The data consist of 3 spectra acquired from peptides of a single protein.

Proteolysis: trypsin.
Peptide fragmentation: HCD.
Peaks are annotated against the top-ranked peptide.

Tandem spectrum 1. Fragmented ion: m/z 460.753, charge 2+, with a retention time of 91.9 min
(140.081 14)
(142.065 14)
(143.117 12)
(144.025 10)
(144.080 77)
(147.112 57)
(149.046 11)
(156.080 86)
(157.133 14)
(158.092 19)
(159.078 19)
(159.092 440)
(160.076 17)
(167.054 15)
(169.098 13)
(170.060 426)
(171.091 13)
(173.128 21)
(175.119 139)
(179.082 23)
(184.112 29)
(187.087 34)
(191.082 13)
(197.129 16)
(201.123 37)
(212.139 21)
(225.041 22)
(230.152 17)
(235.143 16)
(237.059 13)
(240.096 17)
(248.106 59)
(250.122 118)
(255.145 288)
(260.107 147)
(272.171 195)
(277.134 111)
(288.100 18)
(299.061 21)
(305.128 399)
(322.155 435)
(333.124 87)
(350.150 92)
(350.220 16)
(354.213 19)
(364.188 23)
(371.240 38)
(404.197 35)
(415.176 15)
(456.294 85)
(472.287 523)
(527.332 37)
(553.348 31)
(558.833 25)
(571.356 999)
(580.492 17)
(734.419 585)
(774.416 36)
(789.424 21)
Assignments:
| m/z | ion |
|---|---|
| 175.119 | y1 |
| 272.171 | y2 |
| 371.240 | y3 |
| 472.287 | y4 |
| 571.356 | y5 |
| 734.419 | y6 |
| 350.150 | b2 |
| 158.092 | y1-NH3 |
| 255.145 | y2-NH3 |
| 354.213 | y3-NH3 |
| 553.348 | y5-H2O |
| 322.155 | a2 |
| 173.128 | int(VT-CO) |
| 197.129 | int(VP) |
| 201.123 | int(VT) |
| 364.188 | int(YVT) |
| 159.092 | imm(W) |
Candidate: WYVTVPR [firm, 99%]

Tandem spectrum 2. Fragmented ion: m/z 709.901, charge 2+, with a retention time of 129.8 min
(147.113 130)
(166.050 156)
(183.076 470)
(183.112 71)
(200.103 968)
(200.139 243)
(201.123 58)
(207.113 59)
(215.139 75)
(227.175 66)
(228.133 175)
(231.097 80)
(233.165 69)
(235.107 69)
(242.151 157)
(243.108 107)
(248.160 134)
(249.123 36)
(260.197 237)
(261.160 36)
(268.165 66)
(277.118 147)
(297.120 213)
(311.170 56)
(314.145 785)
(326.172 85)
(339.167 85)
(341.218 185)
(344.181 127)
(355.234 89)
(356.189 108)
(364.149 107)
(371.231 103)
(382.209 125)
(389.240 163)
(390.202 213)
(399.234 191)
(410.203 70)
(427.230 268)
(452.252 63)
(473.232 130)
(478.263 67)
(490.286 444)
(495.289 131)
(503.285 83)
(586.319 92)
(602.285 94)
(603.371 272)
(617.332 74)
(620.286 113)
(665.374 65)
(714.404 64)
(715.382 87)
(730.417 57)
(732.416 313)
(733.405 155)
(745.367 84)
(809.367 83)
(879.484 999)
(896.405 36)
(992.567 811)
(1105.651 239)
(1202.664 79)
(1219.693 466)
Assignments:
| m/z | ion |
|---|---|
| 147.113 | y1 |
| 260.197 | y2 |
| 389.240 | y3 |
| 490.286 | y4 |
| 603.371 | y5 |
| 732.416 | y6 |
| 879.484 | y7 |
| 992.567 | y8 |
| 1105.651 | y9 |
| 1219.693 | y10 |
| 200.103 | b2 |
| 314.145 | b3 |
| 427.230 | b4 |
| 371.231 | y3-H2O |
| 714.404 | y6-H2O |
| 715.382 | y6-NH3 |
| 1202.664 | y10-NH3 |
| 665.374 | y11-H2O^2+ |
| 183.076 | b2-NH3 |
| 297.120 | b3-NH3 |
| 410.203 | b4-NH3 |
| 399.234 | a4 |
| 200.139 | int(NL-CO) |
| 215.139 | int(IT) |
| 227.175 | int(LL) |
| 228.133 | int(NL) |
| 231.097 | int(TE) |
| 233.165 | int(LF-CO) |
| 243.108 | int(QN) |
| 249.123 | int(FE-CO) |
| 261.160 | int(LF) |
| 277.118 | int(FE) |
| 326.172 | int(EIT-H2O) |
| 341.218 | int(NLL) |
| 344.181 | int(EIT) |
| 390.202 | int(LFE) |
| 503.285 | int(LLFE) |
Candidate: AQNLLFEITELK [firm, 99%]

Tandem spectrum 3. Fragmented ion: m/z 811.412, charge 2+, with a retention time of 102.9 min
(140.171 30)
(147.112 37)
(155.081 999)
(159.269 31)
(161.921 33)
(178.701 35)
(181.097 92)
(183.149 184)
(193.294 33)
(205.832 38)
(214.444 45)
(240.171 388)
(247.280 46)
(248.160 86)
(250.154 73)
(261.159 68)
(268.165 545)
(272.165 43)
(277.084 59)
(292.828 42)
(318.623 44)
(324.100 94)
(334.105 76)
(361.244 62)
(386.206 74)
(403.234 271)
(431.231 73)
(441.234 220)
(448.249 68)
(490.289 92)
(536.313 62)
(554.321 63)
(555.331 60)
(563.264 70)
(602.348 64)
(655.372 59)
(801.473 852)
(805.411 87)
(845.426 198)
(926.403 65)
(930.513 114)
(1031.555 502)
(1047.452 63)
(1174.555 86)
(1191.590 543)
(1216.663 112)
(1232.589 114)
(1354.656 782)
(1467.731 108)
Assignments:
| m/z | ion |
|---|---|
| 147.112 | y1 |
| 248.160 | y2 |
| 361.244 | y3 |
| 490.289 | y4 |
| 801.473 | y7 |
| 930.513 | y8 |
| 1031.555 | y9 |
| 1191.590 | y10 |
| 1354.656 | y11 |
| 1467.731 | y12 |
| 155.081 | b2 |
| 268.165 | b3 |
| 431.231 | b4 |
| 1174.555 | y10-NH3 |
| 250.154 | b3-H2O |
| 240.171 | a3 |
| 403.234 | a4 |
| 324.100 | int(YC[+57.0215]) |
| 441.234 | int(EPTL) |
| 554.321 | int(PTLEL) |
Candidate: GPIYC[+57.0215]TEPTLELTK [firm, 99%]

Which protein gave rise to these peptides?
Predicted exonuclease of the beta-lactamase family (Bd2036, Q6MLH4, Bdellovibrio bacteriovorus).

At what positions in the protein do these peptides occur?
GPIYCTEPTLELTK (80-93), AQNLLFEITELK (246-257), WYVTVPR (439-445).

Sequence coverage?
33/452 residues (7%).